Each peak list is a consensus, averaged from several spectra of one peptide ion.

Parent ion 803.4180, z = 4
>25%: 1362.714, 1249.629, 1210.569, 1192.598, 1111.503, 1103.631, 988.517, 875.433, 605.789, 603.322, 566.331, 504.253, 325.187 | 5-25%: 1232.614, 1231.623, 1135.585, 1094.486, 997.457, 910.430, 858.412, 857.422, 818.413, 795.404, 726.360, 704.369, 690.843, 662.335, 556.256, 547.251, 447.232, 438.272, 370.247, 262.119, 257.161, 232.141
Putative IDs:
1. PVQIQGGDDSNVIGAIGGAVLGGFLGNTVGGGTGR (confidence 99%)
PTMs: none; Elemental formula: C137H224N42O47; Calculated mass: 3209.6429 Da; Intensity explained: 81%; Source protein: Outer membrane lipoprotein SlyB (slyB, P0A905); Protein positions: 50-84; Protein's organism: Escherichia coli; Residues whose order the peaks leave open: P1-Q3, G6-D8, I13-V20, G31-T33, G34-R35
Fragment matches: y6 at 504.253 | y10 at 875.433 | y14 at 1249.629 | b11 at 1111.503 | b12 at 1210.569 | y7 at 603.322 | b5 at 566.331 | b3 at 325.187 | y15 at 1362.714 | y11 at 988.517 | y13 at 1192.598 | b4 at 438.272 | y9 at 818.413 | y8 at 704.369 | y5 at 447.232 | y10-NH3 at 858.412 | y12 at 1135.585 | b9 at 910.430 | y14-NH3 at 1232.614 | b11-NH3 at 1094.486 | b10 at 997.457 | internal GGF at 262.119 | b8 at 795.404 | y14-H2O at 1231.623 | y10-H2O at 857.422 | y2 at 232.141

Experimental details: The sample is from Escherichia coli. Fragmentation used: HCD.